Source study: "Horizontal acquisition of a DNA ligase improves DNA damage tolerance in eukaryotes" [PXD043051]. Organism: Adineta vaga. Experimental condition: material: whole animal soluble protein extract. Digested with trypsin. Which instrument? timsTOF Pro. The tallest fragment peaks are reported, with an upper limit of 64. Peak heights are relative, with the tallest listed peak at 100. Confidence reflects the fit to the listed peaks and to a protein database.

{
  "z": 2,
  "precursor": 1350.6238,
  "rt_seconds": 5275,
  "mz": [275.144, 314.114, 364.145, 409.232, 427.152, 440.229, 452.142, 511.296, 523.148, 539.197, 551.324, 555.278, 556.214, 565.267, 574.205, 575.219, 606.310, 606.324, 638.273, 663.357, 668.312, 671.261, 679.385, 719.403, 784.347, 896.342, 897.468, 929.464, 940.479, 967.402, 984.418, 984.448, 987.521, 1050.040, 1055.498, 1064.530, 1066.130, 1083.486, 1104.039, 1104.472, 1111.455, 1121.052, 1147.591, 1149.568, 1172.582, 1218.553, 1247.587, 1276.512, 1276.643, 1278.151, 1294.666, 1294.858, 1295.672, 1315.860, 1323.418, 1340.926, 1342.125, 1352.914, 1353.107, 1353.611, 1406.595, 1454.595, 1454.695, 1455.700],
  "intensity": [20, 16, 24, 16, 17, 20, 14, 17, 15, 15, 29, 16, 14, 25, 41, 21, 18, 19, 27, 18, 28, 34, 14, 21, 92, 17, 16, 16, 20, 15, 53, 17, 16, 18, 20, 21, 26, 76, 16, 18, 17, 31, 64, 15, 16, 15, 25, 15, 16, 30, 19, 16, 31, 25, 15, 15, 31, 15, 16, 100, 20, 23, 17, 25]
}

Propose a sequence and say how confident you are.
* NDETNPIEAVYC(+57.02)FPIEEQAAVYK 99%

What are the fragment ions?
784.347	b7
1083.486	b10
1147.591	y10
984.418	b9
574.205	b5
671.261	b6
1121.052	y19++
1342.125	precursor-NH3++
551.324	y5
1455.700	y12 M+1
1055.498	y18-NH3++
1406.595	b12
1294.666	y11
1454.695	y12
1276.643	y11-H2O
967.402	b9-NH3
679.385	y6